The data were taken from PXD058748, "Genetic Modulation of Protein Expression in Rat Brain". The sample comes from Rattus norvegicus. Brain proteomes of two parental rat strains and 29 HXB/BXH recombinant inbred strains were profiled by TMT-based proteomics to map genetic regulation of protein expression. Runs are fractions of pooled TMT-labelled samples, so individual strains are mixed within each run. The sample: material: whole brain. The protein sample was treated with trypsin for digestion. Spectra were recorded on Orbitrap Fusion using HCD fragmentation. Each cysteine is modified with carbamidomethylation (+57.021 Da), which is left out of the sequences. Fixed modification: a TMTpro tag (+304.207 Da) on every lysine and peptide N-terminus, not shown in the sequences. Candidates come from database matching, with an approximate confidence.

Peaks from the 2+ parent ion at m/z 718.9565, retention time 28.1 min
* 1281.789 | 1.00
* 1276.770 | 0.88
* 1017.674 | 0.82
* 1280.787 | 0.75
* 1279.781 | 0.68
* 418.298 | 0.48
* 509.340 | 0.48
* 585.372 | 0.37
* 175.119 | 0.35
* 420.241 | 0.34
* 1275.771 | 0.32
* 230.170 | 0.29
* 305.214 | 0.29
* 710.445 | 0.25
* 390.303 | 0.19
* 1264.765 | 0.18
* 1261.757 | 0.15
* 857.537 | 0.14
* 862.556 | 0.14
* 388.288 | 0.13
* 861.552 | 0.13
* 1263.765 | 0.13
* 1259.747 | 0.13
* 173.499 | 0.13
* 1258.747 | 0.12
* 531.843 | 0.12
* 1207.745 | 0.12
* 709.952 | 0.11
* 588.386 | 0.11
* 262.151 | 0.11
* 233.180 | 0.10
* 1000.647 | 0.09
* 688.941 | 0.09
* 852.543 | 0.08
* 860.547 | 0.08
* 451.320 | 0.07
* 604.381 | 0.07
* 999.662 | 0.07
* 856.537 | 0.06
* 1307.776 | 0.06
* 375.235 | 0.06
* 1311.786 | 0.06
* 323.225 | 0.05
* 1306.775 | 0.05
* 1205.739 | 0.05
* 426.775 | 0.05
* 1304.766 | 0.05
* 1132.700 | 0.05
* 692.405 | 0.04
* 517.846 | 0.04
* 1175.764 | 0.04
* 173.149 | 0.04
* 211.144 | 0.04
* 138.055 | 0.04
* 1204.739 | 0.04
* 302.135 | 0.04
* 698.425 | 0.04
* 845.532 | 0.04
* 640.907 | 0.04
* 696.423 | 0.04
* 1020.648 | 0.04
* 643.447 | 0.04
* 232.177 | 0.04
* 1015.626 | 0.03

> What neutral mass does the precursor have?
1435.898 Da [(m/z − 1.00728) × 2].

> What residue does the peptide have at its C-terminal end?
R, arginine.

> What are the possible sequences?
DKPLISR
Assignment confidence: very likely

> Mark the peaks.
y1 at 175.119; y2 at 262.151; whole tag at 305.214; y3 at 375.235; b1 at 420.241; y6 2+ at 509.340; b4 2+ at 531.843; y5 at 585.372; b5 2+ at 588.386; internal KPL at 643.447; precursor-H2O 2+ at 709.952; precursor-NH3 2+ at 710.445; b2 at 852.543; y6-H2O at 999.662; y6-NH3 at 1000.647; y6 at 1017.674; b5 at 1175.764

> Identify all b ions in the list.
b1, b2, b4 and b5.

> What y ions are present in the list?
y1, y2, y3, y5 and y6.